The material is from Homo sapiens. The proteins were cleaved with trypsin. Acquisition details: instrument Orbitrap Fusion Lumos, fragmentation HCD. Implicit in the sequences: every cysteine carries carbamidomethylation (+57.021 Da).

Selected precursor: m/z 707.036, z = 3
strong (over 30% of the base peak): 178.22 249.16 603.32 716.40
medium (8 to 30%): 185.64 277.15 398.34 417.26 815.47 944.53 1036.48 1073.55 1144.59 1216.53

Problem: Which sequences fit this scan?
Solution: YLVEVEELAEEVLADK[GG]R
Estimated confidence: 99%
Also possible: none

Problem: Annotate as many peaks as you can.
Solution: 249.16: a2; 277.15: b2; 417.26: y2; 603.32: y4; 716.40: y5; 815.47: y6; 944.53: y7; 1073.55: y8; 1144.59: y9